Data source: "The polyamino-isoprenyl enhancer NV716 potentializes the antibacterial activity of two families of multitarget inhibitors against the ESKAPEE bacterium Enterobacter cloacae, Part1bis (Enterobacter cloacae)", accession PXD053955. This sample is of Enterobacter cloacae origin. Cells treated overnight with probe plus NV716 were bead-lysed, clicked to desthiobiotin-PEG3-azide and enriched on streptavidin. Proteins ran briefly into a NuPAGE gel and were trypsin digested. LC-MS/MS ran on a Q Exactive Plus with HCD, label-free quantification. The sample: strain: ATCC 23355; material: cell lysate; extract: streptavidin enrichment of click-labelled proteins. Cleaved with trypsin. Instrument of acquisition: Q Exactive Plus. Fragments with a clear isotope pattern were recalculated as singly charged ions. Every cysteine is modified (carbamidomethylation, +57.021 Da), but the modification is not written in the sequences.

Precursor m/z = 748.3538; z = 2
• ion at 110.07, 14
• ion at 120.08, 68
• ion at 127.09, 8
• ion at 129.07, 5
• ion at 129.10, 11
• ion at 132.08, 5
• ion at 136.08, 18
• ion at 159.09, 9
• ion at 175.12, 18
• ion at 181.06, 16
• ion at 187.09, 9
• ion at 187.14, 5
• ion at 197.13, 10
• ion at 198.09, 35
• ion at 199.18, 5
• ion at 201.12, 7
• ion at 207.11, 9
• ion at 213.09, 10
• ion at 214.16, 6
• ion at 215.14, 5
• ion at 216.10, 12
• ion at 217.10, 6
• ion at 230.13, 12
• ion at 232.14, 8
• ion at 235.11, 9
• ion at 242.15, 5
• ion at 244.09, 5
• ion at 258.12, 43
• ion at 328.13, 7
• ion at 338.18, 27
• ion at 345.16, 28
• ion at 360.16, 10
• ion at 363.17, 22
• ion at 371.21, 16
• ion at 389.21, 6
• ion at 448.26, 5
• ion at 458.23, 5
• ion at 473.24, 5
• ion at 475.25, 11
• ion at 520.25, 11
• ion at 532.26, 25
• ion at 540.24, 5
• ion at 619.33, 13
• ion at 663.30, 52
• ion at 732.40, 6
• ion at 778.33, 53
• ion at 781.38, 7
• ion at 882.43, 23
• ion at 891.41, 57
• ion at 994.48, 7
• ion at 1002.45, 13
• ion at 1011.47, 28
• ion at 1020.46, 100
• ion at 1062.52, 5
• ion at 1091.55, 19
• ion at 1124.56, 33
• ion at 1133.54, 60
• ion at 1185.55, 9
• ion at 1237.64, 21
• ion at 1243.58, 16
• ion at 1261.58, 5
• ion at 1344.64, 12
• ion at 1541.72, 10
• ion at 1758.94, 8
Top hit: FSQIELDMGGWGR (very strong)
Elemental formula: C66H98N18O20S | Monoisotopic mass: 1494.6925 Da | Mass error: +0.3 ppm | Explained intensity: 57% | Bonds covered: 10 of 12 | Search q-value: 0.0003 | Protein: Flagellar brake protein YcgR (ycgR, A0A7H8UFX6) | Taxon: Enterobacter cloacae | Observed mass: 1494.693 Da
Annotation:
- imm. F, 120.08
- imm. W, 159.09
- y1, 175.12
- internal-SQ-H2O, 198.09
- a2, 207.11
- internal-QI-CO, 214.16
- internal-SQ, 216.10
- b2-H2O, 217.10
- y2, 232.14
- b2, 235.11
- internal-QI, 242.15
- b3-H2O, 345.16
- internal-LDM, 360.16
- b3, 363.17
- internal-SQIE, 458.23
- y4, 475.25
- y5, 532.26
- y6, 663.30
- y7, 778.33
- y8, 891.41
- y9-H2O, 1002.45
- y9, 1020.46
- y10, 1133.54
- y11-H2O, 1243.58